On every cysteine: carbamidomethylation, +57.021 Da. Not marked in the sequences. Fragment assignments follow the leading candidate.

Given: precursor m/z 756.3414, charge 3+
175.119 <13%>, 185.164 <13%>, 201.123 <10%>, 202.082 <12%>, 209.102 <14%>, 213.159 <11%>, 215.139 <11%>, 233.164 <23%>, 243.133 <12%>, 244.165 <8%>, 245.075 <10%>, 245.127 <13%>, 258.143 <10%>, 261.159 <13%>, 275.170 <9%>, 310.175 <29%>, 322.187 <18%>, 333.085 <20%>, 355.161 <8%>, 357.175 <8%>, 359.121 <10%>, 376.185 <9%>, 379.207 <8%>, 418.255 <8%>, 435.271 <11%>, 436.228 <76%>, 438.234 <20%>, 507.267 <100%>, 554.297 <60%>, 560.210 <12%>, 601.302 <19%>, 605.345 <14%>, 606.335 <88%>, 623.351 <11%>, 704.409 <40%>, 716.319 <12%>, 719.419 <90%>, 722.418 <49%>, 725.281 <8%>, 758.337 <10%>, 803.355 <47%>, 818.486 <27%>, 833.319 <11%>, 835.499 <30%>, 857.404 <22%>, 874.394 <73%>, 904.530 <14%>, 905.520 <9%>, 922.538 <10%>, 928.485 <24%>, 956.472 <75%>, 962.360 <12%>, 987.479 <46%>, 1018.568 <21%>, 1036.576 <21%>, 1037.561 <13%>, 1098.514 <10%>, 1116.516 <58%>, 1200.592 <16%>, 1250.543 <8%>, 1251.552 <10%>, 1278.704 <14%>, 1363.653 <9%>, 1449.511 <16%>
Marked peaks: 175.119 y_1, 379.207 y_3, 436.228 y_4, 507.267 y_5, 606.335 y_6, 719.419 y_7, 818.486 y_8, 333.085 b_3, 560.210 b_5, 833.319 b_7, 962.360 b_8, 1449.511 b_12, 359.121 int END
Rank 1: DGCLNCIEENDEVLVAGFGR
P(correct): 99%
PTMs: only the fixed ones
Elemental formula: C93H147N27O35S2
Matched intensity: 32%
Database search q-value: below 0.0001
Organism: Nasonia vitripennis
Apparently also in the isolation window: AHLLSTVISNIEIASDYYQK/3 at m/z 755.73, with 209.102 b_2, 275.170 y_2, 322.187 b_3, 435.271 b_4, 438.234 y_3, 623.351 b_6, 716.319 y_5, 722.418 b_7, 803.355 y_6, 835.499 b_8, 874.394 y_7, 987.479 y_8, 1036.576 b_10, 1116.516 y_9, 1278.704 b_12

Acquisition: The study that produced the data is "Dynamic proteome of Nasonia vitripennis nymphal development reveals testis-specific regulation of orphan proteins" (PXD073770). Biological source: Nasonia vitripennis. Proteins were digested with trypsin. The mass spectrometer was Q Exactive HF.